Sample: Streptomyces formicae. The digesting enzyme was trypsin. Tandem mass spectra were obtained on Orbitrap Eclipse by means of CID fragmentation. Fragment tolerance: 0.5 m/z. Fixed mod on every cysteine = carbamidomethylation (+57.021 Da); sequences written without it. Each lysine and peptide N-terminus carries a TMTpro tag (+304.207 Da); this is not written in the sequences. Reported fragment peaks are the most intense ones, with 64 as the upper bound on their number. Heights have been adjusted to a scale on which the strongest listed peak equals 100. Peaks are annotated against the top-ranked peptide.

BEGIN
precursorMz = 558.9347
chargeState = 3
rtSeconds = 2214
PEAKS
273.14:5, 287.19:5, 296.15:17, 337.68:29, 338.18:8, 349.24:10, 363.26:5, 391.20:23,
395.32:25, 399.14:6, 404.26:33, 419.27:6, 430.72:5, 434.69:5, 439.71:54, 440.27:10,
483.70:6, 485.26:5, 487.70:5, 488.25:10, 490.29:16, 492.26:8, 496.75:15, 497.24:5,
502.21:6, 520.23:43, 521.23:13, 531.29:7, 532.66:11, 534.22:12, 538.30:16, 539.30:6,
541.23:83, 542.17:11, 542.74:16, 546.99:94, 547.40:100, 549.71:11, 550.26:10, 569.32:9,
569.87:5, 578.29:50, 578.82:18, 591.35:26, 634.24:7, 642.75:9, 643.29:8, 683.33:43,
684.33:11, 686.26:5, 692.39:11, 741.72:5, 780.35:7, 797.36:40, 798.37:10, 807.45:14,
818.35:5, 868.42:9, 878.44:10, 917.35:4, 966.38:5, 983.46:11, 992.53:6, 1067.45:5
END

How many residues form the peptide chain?
The peptide is 12 residues long.

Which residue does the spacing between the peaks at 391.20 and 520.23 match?
The difference is 129.03, which corresponds to glutamate (E), residue mass 129.04.

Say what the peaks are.
y(3) (391.20); y(4) (520.23); y(5) (683.33); y(6) (797.36); y(6)²⁺ (399.14); y(7) (868.42); y(7)²⁺ (434.69); y(8) (983.46); y(8)²⁺ (492.26); y(9)²⁺ (542.74); b(1) (419.27); b(2) (490.29); b(3) (591.35); b(4) (692.39); b(5) (807.45); b(5)²⁺ (404.26); b(6) (878.44); b(6)²⁺ (439.71); b(7) (992.53); b(7)²⁺ (496.75); b(8)²⁺ (578.29); b(9)²⁺ (642.75); b(10)²⁺ (686.26); y(2)-NH3 (287.19); y(4)-H2O (502.21); y(6)-NH3 (780.35); y(8)-NH3 (966.38); y(9)-NH3 (1067.45); b(6)-H2O²⁺ (430.72); b(8)-H2O²⁺ (569.32); y(4) M+1 (521.23); y(5) M+1 (684.33); y(6) M+1 (798.37)

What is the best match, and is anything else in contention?
NATTDANYESER
Confidence: almost certain

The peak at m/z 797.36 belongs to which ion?
m/z 797.36 corresponds to y(6), i.e. the last 6 residues (NYESER), charge 1+.